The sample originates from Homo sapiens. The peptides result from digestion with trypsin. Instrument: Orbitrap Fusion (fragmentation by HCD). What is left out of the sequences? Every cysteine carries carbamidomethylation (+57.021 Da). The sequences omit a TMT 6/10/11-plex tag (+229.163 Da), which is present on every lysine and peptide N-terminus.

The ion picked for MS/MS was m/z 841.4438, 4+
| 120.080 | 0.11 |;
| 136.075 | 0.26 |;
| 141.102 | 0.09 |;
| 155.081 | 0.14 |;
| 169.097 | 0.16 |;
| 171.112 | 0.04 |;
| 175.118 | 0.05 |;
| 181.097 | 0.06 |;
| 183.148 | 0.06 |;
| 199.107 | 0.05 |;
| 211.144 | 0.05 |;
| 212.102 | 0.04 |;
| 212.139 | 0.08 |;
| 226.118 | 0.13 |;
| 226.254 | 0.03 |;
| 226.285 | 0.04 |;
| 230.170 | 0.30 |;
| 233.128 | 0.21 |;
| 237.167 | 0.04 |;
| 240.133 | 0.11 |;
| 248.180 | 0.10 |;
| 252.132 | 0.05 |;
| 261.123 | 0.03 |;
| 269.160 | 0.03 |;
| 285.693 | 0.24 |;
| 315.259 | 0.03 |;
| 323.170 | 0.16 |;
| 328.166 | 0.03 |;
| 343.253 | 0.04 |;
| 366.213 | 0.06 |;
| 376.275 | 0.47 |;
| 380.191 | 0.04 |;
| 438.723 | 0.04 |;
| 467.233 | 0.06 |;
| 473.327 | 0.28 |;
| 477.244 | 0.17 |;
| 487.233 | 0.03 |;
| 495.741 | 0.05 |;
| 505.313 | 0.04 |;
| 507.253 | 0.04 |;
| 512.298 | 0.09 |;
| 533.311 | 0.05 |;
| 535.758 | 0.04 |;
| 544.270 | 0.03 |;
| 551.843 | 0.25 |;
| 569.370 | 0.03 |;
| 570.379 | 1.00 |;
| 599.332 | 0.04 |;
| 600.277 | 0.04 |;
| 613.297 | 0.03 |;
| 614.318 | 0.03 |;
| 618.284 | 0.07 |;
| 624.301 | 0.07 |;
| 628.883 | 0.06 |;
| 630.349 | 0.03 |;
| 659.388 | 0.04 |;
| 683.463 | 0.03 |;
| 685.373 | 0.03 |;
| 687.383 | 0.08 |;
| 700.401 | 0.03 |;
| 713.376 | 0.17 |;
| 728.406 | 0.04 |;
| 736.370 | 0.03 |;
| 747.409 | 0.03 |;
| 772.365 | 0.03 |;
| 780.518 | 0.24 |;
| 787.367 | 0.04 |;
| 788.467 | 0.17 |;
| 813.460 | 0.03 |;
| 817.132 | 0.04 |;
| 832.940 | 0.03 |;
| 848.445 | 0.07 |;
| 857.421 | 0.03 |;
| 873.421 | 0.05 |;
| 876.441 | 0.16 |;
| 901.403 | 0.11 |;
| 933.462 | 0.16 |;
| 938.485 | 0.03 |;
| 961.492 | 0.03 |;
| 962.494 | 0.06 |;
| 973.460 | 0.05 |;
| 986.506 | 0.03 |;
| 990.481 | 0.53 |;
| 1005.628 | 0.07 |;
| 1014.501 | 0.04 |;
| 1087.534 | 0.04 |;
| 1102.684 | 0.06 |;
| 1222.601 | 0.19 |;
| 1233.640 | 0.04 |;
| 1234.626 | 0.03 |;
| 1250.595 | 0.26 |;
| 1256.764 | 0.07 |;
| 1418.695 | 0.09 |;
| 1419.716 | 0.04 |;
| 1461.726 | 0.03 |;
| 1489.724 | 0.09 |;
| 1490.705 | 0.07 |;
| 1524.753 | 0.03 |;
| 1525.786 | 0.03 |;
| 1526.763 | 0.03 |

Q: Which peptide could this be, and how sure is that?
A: GPQSNYGGPYPAAPTFGSQPGPPQPLPPK (confidence 99%)

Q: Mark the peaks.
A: 376.275 (y1), 473.327 (y2), 237.167 (y2 2+), 570.379 (y3), 285.693 (y3 2+), 683.463 (y4), 780.518 (y5), 1005.628 (y7), 1102.684 (y8), 551.843 (y8 2+), 1256.764 (y10), 628.883 (y10 2+), 512.298 (b3), 599.332 (b4), 713.376 (b5), 876.441 (b6), 933.462 (b7), 990.481 (b8), 1087.534 (b9), 1250.595 (b10), 1418.695 (b12), 1489.724 (b13), 973.460 (b8-NH3), 848.445 (a6), 1222.601 (a10), 1461.726 (a13), 141.102 (internal-PA-CO), 155.081 (internal-GP), 169.097 (internal-PA), 171.112 (internal-PT-CO), 181.097 (internal-PT-H2O), 183.148 (internal-PL-CO), 199.107 (internal-PT), 211.144 (internal-PL), 212.102 (internal-GGP), 226.118 (internal-PQ), 233.128 (internal-PY-CO), 240.133 (internal-PAA), 252.132 (internal-PGP), 261.123 (internal-PY), 323.170 (internal-PPQ), 380.191 (internal-QPGP), 477.244 (internal-PGPPQ), 618.284 (internal-PTFGSQ), 120.080 (imm F), 136.075 (imm Y), 230.170 (intact tag)

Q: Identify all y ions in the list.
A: y1, y2, y3, y4, y5, y7, y8 and y10.